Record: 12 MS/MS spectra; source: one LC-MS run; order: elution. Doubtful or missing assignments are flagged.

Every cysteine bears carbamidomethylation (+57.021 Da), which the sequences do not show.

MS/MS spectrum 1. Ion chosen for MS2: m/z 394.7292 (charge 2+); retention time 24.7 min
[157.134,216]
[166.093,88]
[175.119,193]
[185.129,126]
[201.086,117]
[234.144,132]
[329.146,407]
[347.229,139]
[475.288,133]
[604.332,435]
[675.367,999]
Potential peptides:
1) IAEQLSK - almost certain, 99%
Annotation: 157.134 -> a2, 185.129 -> b2, 201.086 -> internal AE, 234.144 -> y2, 329.146 -> internal AEQ, 347.229 -> y3, 475.288 -> y4, 604.332 -> y5, 675.367 -> y6

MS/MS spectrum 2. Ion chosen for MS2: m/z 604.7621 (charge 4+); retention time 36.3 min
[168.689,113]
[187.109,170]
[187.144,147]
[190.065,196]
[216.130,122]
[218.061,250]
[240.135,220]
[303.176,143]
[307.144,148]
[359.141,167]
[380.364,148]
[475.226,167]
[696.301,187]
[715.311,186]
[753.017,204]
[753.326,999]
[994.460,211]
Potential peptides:
1) CGNNDRDVTCTLEKGGSASSCK - about even, 60%
Annotation: 190.065 -> a2, 218.061 -> b2, 307.144 -> y2, 359.141 -> b6++, 696.301 -> y7, 753.326 -> y8

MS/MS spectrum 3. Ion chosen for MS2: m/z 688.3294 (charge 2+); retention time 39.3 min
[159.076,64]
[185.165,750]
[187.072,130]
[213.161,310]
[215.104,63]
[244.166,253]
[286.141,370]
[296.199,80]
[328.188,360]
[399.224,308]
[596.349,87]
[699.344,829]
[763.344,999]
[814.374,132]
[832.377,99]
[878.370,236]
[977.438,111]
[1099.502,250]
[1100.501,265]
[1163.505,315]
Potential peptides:
1) IVDAVDPQEM[Oxidation]SR - highly likely, 90%
Annotation: 159.076 -> internal DA-CO, 185.165 -> a2, 187.072 -> internal DA, 213.161 -> b2, 215.104 -> internal VD, 286.141 -> internal VDA, 328.188 -> b3, 399.224 -> b4, 699.344 -> y6-CH4SO, 763.344 -> y6, 814.374 -> y7-CH4SO, 878.370 -> y7, 977.438 -> y8, 1099.502 -> y10-CH4SO, 1100.501 -> y10-CH4SO isotope, 1163.505 -> y10

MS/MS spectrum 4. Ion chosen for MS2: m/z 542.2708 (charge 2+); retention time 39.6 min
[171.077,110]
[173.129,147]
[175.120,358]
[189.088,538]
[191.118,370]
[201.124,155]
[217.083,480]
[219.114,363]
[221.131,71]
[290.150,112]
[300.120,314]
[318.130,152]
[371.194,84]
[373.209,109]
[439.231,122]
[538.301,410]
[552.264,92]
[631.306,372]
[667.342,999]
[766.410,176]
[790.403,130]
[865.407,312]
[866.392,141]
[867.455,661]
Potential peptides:
1) SETVEVYTR - almost certain, 99%
Annotation: 173.129 -> internal TV-CO, 175.120 -> y1, 189.088 -> a2, 201.124 -> internal TV, 217.083 -> b2, 300.120 -> b3-H2O, 318.130 -> b3, 439.231 -> y3, 538.301 -> y4, 667.342 -> y5, 766.410 -> y6, 867.455 -> y7

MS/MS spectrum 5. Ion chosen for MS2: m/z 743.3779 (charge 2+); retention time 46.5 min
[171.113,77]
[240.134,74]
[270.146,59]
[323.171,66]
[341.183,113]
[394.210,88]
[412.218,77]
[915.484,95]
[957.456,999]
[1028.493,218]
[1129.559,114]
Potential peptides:
1) AVSVTAPGGGPCTGVR - highly likely, 90%
Annotation: 171.113 -> b2, 240.134 -> b3-H2O, 270.146 -> internal TAP, 957.456 -> y10, 1028.493 -> y11, 1129.559 -> y12

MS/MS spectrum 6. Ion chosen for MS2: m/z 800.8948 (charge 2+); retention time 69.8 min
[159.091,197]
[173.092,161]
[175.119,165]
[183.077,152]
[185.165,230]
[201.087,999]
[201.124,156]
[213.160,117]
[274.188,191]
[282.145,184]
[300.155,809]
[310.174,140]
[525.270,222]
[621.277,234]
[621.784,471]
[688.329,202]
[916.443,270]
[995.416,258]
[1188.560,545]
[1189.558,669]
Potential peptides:
1) EAVISNADLYNTYK - almost certain, 99%
Annotation: 173.092 -> a2, 183.077 -> b2-H2O, 185.165 -> internal VI-CO, 201.087 -> b2, 201.124 -> internal IS, 213.160 -> internal VI, 282.145 -> b3-H2O, 300.155 -> b3, 310.174 -> y2, 525.270 -> y4, 688.329 -> y5, 916.443 -> y7, 1188.560 -> y10, 1189.558 -> y10 isotope

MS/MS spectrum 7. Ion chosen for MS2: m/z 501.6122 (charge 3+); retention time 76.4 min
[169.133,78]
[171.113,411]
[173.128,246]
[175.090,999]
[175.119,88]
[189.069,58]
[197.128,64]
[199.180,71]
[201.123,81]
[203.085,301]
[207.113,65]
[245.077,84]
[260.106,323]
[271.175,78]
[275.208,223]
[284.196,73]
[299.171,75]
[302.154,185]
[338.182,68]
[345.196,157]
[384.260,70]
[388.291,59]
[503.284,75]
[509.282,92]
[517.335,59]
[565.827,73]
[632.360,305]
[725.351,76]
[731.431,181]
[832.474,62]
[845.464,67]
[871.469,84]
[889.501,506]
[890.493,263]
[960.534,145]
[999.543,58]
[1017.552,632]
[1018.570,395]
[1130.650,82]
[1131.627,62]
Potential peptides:
1) AMGLLGAGTVDELKK - almost certain, 99%
Annotation: 171.113 -> internal GL, 173.128 -> internal TV-CO, 175.090 -> a2, 189.069 -> internal MG, 201.123 -> internal TV, 203.085 -> b2, 245.077 -> internal DE, 260.106 -> b3, 275.208 -> y2, 284.196 -> internal GLL, 299.171 -> internal LGAG, 302.154 -> internal MGL, 388.291 -> y3, 509.282 -> y10++, 517.335 -> y4, 565.827 -> y11++, 632.360 -> y5, 731.431 -> y6, 832.474 -> y7, 871.469 -> b10, 889.501 -> y8, 960.534 -> y9, 999.543 -> y10-H2O, 1017.552 -> y10, 1130.650 -> y11

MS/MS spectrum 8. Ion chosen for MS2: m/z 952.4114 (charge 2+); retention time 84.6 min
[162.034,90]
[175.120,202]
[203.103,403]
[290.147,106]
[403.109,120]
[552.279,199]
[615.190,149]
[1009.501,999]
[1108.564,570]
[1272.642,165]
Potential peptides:
1) TEGDDDYVSLQEYVDR - highly likely, 90%
Annotation: 175.120 -> y1, 203.103 -> a2, 290.147 -> y2, 403.109 -> internal GDDD, 552.279 -> y4, 615.190 -> b6-H2O, 1009.501 -> y8, 1108.564 -> y9

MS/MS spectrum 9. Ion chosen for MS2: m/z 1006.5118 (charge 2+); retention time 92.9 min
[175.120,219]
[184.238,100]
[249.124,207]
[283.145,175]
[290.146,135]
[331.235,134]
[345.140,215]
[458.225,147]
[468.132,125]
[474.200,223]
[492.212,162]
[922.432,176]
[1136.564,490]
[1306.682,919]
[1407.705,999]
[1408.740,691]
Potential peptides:
1) FTGADITGLTLNQYQVDR - highly likely, 90%
Annotation: 175.120 -> y1, 249.124 -> b2, 290.146 -> y2, 345.140 -> internal TGAD, 474.200 -> b5-H2O, 492.212 -> b5, 922.432 -> y7, 1136.564 -> y9, 1306.682 -> y11, 1407.705 -> y12

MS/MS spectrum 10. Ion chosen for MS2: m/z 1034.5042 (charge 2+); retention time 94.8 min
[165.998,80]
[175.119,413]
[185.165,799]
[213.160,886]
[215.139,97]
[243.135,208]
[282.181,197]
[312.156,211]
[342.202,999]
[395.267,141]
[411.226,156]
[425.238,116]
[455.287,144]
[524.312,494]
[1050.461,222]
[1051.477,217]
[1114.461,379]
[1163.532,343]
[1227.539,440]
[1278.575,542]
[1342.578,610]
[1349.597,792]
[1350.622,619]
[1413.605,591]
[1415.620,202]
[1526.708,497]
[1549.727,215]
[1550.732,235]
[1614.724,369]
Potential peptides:
1) VIELSLADLNNNEAM[Oxidation]SYR - almost certain, 99%
Annotation: 175.119 -> y1, 185.165 -> a2, 213.160 -> b2, 215.139 -> internal IE-CO, 243.135 -> internal IE, 342.202 -> b3, 455.287 -> b4, 524.312 -> b5-H2O, 1050.461 -> y9-CH4SO, 1114.461 -> y9, 1227.539 -> y10, 1278.575 -> y11-CH4SO, 1342.578 -> y11, 1413.605 -> y12, 1549.727 -> y14-CH4SO, 1550.732 -> y14-CH4SO isotope

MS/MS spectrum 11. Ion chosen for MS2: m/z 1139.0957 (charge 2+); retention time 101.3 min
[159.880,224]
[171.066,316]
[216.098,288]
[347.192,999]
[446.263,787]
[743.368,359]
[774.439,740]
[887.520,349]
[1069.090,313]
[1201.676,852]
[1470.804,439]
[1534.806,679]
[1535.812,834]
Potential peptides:
1) AVGSSQNVSM[Oxidation]VNTVLNTIVAEK - highly likely, 90%
Annotation: 216.098 -> internal SQ, 347.192 -> y3, 446.263 -> y4, 743.368 -> b8, 774.439 -> y7, 887.520 -> y8, 1201.676 -> y11, 1534.806 -> y14, 1535.812 -> y14 isotope

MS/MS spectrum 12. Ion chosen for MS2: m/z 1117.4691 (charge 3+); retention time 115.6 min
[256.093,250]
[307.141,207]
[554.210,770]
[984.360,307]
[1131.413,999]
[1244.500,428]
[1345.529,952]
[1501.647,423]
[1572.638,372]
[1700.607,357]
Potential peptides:
1) DCATGGSDATCGGILENVAGVTLFDDAESCCK - about even, 60%
Annotation: 307.141 -> y2, 554.210 -> y4, 1131.413 -> y9, 1244.500 -> y10, 1345.529 -> y11, 1501.647 -> y13, 1572.638 -> y14

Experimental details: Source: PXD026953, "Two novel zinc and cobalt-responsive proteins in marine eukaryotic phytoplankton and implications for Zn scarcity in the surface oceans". The sample: organism: Thalassiosira pseudonana; strain: CCMP1335; material: whole cells; treatment: cobalt added (no zinc); time: log phase; medium: EDTA-buffered trace metal seawater medium. Digestion enzyme: trypsin. Instrument | Q Exactive.